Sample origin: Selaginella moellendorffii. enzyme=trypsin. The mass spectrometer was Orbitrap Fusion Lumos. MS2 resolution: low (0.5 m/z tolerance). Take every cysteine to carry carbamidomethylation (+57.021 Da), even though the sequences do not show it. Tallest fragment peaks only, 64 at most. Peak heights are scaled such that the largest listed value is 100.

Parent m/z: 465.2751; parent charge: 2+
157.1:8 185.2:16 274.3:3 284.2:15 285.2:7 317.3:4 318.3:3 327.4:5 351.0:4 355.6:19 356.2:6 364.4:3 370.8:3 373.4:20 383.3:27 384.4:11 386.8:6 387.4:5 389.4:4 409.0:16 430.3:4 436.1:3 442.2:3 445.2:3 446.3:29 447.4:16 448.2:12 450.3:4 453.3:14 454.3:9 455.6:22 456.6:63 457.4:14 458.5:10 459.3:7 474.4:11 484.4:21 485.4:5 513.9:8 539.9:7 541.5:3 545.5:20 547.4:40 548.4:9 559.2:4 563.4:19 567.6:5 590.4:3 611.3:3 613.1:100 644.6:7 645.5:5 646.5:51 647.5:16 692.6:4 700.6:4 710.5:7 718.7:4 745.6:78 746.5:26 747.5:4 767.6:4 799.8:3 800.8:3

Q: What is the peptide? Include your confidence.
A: {"AIVVTGANGK": "very strong"}

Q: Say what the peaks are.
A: 157.1 [a2] | 185.2 [b2] | 284.2 [b3] | 318.3 [y3] | 373.4 [y8(2+)] | 383.3 [b4] | 389.4 [y4] | 446.3 [y5] | 456.6 [precursor-H2O(2+)] | 484.4 [b5] | 485.4 [b5+i] | 541.5 [b6] | 547.4 [y6] | 548.4 [y6+i] | 646.5 [y7] | 647.5 [y7+i] | 745.6 [y8] | 746.5 [y8+i]

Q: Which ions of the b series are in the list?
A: b2, b3, b4, b5 and b6.

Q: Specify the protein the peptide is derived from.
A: Uncharacterized protein (SELMODRAFT_168461, D8R530), residues 51 to 60; the same sequence is also encoded elsewhere (other genes: 1).

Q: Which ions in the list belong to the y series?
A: y3, y4, y5, y6, y7 and y8.